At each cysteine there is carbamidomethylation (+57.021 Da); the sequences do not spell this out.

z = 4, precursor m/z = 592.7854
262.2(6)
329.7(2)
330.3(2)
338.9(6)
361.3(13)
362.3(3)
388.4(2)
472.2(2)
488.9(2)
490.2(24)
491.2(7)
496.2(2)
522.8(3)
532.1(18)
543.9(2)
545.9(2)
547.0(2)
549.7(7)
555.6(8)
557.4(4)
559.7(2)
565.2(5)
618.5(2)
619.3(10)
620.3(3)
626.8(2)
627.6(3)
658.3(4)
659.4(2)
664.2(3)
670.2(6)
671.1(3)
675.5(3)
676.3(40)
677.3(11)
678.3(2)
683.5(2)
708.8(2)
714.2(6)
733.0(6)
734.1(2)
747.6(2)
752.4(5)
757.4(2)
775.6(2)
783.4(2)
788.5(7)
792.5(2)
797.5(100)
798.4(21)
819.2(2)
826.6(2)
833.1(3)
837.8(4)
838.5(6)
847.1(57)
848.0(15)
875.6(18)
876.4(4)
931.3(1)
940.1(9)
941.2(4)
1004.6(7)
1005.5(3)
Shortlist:
1) IDKELDAAN[Deamidated]HQLDEVGEEVSR (prob. 0.65)
2) IDKELDAANHQ[Deamidated]LDEVGEEVSR (prob. 0.25)
These differ only in where the modification sits.
Protein match: Poly granule-associated protein (PP_5008, Q88D20) | Residues: 63-83
Annotated peaks for the leading candidate: y2 262.2; y3 361.3; y3 isotope 362.3; y4 490.2; y4 isotope 491.2; b14+++ 532.1; y5 619.3; y5 isotope 620.3; y6-H2O 658.3; y6-H2O isotope 659.4; b12++ 675.5; y6 676.3; y6 isotope 677.3; b13++ 733.0; b14++ 797.5; b15++ 847.1; b16++ 875.6; b17++ 940.1; b18++ 1004.6

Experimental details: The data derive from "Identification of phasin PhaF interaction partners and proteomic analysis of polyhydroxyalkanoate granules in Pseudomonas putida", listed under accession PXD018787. The sample analysed here came from Pseudomonas putida KT2440. Sample conditions: strain: KT2440; material: PHA granules; medium: M63 nitrogen-limited minimal medium with 15 mM sodium octanoate; time: 24 hours; extract: sucrose gradient granule isolation. The enzyme used for digestion was trypsin. Which instrument and fragmentation? LTQ Orbitrap Velos and CID. Fragment masses are of low resolution, good to about 0.5 m/z.